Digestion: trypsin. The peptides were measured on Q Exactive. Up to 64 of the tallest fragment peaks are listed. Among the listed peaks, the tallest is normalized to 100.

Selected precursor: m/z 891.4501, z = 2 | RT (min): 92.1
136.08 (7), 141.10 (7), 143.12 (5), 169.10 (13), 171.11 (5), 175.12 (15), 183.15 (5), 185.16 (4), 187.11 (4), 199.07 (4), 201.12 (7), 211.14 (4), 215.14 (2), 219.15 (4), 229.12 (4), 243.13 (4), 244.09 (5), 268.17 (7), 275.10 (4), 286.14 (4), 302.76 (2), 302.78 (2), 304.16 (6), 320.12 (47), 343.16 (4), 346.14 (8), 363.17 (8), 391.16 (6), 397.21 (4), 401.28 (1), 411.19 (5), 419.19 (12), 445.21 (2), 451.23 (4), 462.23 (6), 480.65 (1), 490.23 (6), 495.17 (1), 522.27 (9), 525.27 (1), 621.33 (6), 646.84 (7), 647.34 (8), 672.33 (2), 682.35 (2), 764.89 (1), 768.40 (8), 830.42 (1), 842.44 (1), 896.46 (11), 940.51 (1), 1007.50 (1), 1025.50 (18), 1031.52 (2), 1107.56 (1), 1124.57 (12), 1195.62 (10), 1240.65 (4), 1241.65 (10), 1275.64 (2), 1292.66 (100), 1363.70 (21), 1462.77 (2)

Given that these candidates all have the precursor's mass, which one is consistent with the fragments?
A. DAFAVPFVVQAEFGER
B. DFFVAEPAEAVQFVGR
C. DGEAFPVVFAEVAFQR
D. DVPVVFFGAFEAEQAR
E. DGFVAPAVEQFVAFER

E, sequence DGFVAPAVEQFVAFER.

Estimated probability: 99%
Assigned peaks: 141.10 is AP-CO internal, 143.12 is VA-CO internal, 169.10 is AP internal, 171.11 is VA internal, 175.12 is y1, 201.12 is VE-CO internal, 229.12 is VE internal, 268.17 is VAP internal, 304.16 is y2, 320.12 is b3, 397.21 is PAVE internal, 419.19 is b4, 451.23 is y3, 462.23 is a5, 490.23 is b5, 522.27 is y4, 525.27 is PAVEQ internal, 621.33 is y5, 646.84 is y11 2+, 647.34 is y11 2+ isotope, 672.33 is PAVEQF internal, 682.35 is y12 2+, 768.40 is y6, 896.46 is y7, 1007.50 is y8-H2O, 1025.50 is y8, 1107.56 is y9-NH3, 1124.57 is y9, 1195.62 is y10, 1275.64 is y11-NH3, 1292.66 is y11, 1363.70 is y12, 1462.77 is y13